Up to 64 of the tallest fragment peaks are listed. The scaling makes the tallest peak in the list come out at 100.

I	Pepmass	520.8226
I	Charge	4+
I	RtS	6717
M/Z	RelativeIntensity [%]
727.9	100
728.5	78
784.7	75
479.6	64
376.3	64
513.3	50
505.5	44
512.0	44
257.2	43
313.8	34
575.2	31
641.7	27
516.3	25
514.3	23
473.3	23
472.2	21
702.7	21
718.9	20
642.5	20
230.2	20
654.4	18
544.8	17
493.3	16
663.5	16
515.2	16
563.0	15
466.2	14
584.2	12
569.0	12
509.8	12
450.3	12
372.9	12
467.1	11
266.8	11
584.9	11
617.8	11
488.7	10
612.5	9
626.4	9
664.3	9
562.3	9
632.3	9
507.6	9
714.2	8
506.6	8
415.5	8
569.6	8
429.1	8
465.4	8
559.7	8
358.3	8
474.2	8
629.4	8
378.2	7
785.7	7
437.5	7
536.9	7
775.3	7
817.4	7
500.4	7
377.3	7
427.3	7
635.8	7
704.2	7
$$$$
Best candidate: [TMT6plex]-QK[TMT6plex]LEPLGTELHK[TMT6plex]
Confidence: firm, 99%
Formula: C86[13C]12H165N20[15N]3O25
Precursor error: -2.3 ppm
Backbone bonds with an ion: 6 of 11
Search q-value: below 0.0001
From protein: Apolipoprotein A-I (Apoa1, P04639)
Residues: 140-151
Organism: Rattus norvegicus
Measured neutral mass: 2079.261 Da
Residues whose order the peaks leave open: K2-E4, P5-T8
Interpreted peaks: 257.2 = y(2)^2, 313.8 = y(3)^2, 376.3 = y(1), 377.3 = y(1) M+1, 479.6 = b(4)^2, 513.3 = y(2), 562.3 = y(8)^2, 575.2 = y(11)^3, 626.4 = y(3), 663.5 = b(8)^2, 727.9 = b(9)^2, 784.7 = b(10)^2

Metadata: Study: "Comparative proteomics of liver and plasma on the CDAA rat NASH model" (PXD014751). In terms of species, the sample is from Rattus norvegicus. Rats were fed a choline-deficient L-amino acid-defined (CDAA) diet with cholesterol to induce NASH or a choline-supplemented (CSAA) control diet, and liver and plasma were profiled by TMT proteomics at 12 weeks to find fibrosis-predictive plasma biomarkers. Healthy and diseased animals were distributed equally across TMT plexes, and the results were integrated with liver RNA-Seq and histology. The sample: strain: Han Wistar (RjHan:WI); time: 12 weeks on diet; diet: CDAA and CSAA animals mixed in one TMT plex. For digestion, trypsin was used. Spectra were recorded on Orbitrap Fusion Lumos using CID fragmentation. Low-resolution MS/MS; allow 0.5 m/z on fragment masses.